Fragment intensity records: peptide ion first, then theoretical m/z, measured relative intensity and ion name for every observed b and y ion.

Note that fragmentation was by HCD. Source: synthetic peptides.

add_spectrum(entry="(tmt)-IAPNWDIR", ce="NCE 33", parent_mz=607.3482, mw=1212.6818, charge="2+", mz_values=[175.119,288.203,343.254,414.291,625.387,800.405,811.466,871.442,926.493,1039.577], intensity_values=[11,100,15,22,6,6,2,10,54,2], label=["y1","y2","b1","b2","b4","y6","b5","y7","b6","b7"])

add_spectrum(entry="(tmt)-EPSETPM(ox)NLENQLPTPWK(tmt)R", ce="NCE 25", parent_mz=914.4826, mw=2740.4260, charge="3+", mz_values=[175.119,359.213,507.308,672.340,684.901,773.388,985.030,1013.609,1035.554,1192.118,1284.164], intensity_values=[12,75,25,12,25,25,25,62,12,100,12], label=["y1","b1","y6++","b4","y9++","b5","y14++","y6","y15++","y18++","b18++"])

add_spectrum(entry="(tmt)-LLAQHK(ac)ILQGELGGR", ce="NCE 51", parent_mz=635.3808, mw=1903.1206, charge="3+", mz_values=[175.119,232.140,289.162,343.254,396.750,402.246,456.338,481.803,527.375,588.310,655.434,716.369,792.493,829.453,942.537], intensity_values=[21,3,8,84,4,21,99,4,100,13,78,9,13,15,9], label=["y1","y2","y3","b1","b5++","y4","b2","b6++","b3","y6","b4","y7","b5","y8","y9"])

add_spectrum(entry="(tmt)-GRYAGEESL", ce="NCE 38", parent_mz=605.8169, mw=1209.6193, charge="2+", mz_values=[132.102,219.134,287.192,339.200,348.177,367.711,432.232,443.293,496.754,540.270,677.393,734.415,863.457,924.442,992.500,1079.532], intensity_values=[42,65,3,8,2,10,67,6,100,56,1,2,9,2,9,2], label=["y1","y2","b1","b4++","y3","b5++","b6++","b2","b7++","b8++","b4","b5","b6","y8","b7","b8"])

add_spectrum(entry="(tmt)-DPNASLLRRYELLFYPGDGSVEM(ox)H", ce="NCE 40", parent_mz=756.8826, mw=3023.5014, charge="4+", mz_values=[156.077,303.112,345.197,418.249,432.155,442.250,472.693,515.618,531.223,548.819,553.312,556.293,591.007,626.870,640.030,675.277,694.384,726.735,745.742,772.923,784.085,790.304,803.092,827.446,829.465,832.102,847.325,886.007,908.139,944.378,959.541,1041.073,1175.623], intensity_values=[100,13,57,3,4,1,3,26,2,2,9,3,18,1,29,3,24,1,6,6,47,1,12,2,4,17,3,5,9,3,7,3,4], label=["y1","y2","b1","b9+++","y3","b2","y9++","b11+++","y4","b8++","b12+++","b3","b13+++","b9++","b14+++","y6","b15+++","b16+++","b17+++","b11++","b18+++","y7","b19+++","b6","b12++","b20+++","y8","b13++","b22+++","y9","b14++","b15++","b18++"])

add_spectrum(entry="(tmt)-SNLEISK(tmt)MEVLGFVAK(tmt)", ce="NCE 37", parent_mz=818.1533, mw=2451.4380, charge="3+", mz_values=[317.202,376.276,431.245,447.313,544.329,546.381,615.877,673.372,681.397,693.450,745.918,750.471,786.456,795.452,834.002,851.994,863.555,873.488,880.505,890.544,954.039,955.065,962.624,1003.573,1011.607,1039.092,1068.629,1091.666,1222.707,1230.746,1490.829,1589.897,1666.997], intensity_values=[13,51,16,44,12,23,23,38,18,17,100,60,23,53,14,38,39,9,41,17,24,14,17,16,6,9,8,10,9,2,3,2,2], label=["b1","y1","b2","y2","b3","y3","b7++","b4","b8++","y4","b9++","y5","b5","b10++","y11++","b11++","y6","b6","b12++","y12++","b13++","y13++","y7","b14++","y14++","b15++","y15++","y8","y9","b7","b9","b10","y11"])

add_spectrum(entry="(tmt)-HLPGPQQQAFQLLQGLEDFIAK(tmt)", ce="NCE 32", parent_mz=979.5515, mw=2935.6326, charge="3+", mz_values=[367.229,376.276,430.253,447.313,480.313,494.282,558.312,560.397,577.366,593.830,625.353,634.387,667.364,707.465,731.394,787.936,822.492,844.478,859.499,908.507,937.018,951.535,987.557,993.560,1058.081,1064.619,1115.616,1121.640,1186.653,1189.129,1229.171,1245.671,1249.699,1333.721,1362.783,1461.780,1475.867,1574.864,1603.926,1687.948,1750.994], intensity_values=[18,26,5,51,55,12,36,24,1,65,1,9,36,28,100,75,28,22,10,16,18,36,10,3,4,16,17,64,12,4,3,1,25,10,20,6,8,4,3,4,2], label=["b1","y1","b6++","y2","b2","b7++","b8++","y3","b3","b9++","y9++","b4","b10++","y4","b11++","b12++","y5","b13++","b6","b14++","b15++","y6","b7","b16++","b17++","y7","b8","y8","b9","b19++","y20++","b20++","y9","b10","y10","b11","y11","b12","y12","b13","y13"])

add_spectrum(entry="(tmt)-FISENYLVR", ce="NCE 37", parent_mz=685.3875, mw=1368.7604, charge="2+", mz_values=[175.119,274.187,377.239,387.271,490.323,550.335,577.355,664.378,706.397,793.420,820.440,880.452,983.504,993.536,1096.588], intensity_values=[93,9,55,8,29,9,18,33,33,9,100,31,57,36,22], label=["y1","y2","b1","y3","b2","y4","b3","y5","b4","y6","b5","y7","b6","y8","b7"])